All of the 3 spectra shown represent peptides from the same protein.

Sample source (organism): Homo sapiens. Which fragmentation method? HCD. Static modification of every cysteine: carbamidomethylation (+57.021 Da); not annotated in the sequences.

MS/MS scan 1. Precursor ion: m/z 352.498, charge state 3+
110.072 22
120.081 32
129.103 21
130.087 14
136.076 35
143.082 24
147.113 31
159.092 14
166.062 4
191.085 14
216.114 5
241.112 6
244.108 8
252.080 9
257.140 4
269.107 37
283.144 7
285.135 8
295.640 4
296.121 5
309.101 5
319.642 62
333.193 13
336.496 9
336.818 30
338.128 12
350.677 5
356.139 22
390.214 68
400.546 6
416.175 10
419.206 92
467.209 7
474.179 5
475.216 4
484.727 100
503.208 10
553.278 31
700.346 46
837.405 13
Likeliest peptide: SMHFYGWK (99%)
Fragment ions: 147.11 y1; 333.19 y2; 390.21 y3; 553.28 y4; 700.35 y5; 350.68 y5++; 837.41 y6; 419.21 y6++; 484.73 y7++; 356.14 b3; 503.21 b4; 129.10 y1-H2O; 130.09 y1-NH3; 338.13 b3-H2O; 191.09 a2; 475.22 a4; 216.11 GW-CO internal; 241.11 MH-CO internal; 244.11 GW internal; 257.14 HF-CO internal; 269.11 MH internal; 285.14 HF internal; 416.18 MHF internal; 110.07 Imm-H; 120.08 Imm-F; 136.08 Imm-Y; 159.09 Imm-W

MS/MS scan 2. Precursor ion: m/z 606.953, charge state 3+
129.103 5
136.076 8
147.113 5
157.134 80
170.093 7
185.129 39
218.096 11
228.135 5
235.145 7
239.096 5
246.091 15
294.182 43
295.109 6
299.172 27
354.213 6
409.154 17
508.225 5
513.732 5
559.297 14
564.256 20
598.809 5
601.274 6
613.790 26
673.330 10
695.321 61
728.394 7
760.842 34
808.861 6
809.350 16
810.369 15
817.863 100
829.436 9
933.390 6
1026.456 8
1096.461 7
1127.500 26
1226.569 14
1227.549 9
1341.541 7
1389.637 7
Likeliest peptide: ALNMYVTSEHTYDFK (99%)
Fragment ions: 147.11 y1; 294.18 y2; 1026.46 y8; 513.73 y8++; 1127.50 y9; 564.26 y9++; 1226.57 y10; 613.79 y10++; 1389.64 y11; 695.32 y11++; 760.84 y12++; 817.86 y13++; 185.13 b2; 299.17 b3; 129.10 y1-H2O; 808.86 y13-H2O++; 809.35 y13-NH3++; 157.13 a2; 601.27 p-NH3+++; 218.10 NM-CO internal; 228.14 LN internal; 246.09 NM internal; 409.15 NMY internal; 508.23 NMYV internal; 136.08 Imm-Y

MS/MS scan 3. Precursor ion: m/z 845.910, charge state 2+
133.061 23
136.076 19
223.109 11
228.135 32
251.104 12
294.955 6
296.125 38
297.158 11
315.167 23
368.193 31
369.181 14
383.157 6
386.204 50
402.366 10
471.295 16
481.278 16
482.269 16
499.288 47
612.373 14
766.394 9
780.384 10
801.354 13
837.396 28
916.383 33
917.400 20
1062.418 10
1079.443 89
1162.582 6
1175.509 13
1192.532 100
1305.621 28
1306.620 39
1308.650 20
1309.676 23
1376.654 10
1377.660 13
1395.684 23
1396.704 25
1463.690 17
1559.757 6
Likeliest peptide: LNSAIIYDRDFSYN (98%)
Fragment ions: 133.06 y1; 296.13 y2; 383.16 y3; 801.35 y6; 916.38 y7; 1079.44 y8; 1192.53 y9; 1305.62 y10; 1376.65 y11; 1463.69 y12; 228.14 b2; 315.17 b3; 386.20 b4; 499.29 b5; 612.37 b6; 1308.65 b11; 1395.68 b12; 1062.42 y8-NH3; 1175.51 y9-NH3; 297.16 b3-H2O; 368.19 b4-H2O; 369.18 b4-NH3; 481.28 b5-H2O; 471.30 a5; 837.40 p-NH3++; 223.11 SY-CO internal; 251.10 SY internal; 136.08 Imm-Y; 1306.62 y10 isotope; 1377.66 y11 isotope

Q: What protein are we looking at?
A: Ribonucleoside-diphosphate reductase large subunit (RRM1, P23921).

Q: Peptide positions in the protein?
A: LNSAIIYDRDFSYN (131-144), ALNMYVTSEHTYDFK (450-464), SMHFYGWK (722-729).

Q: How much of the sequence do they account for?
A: They cover 37 of 792 residues (5%).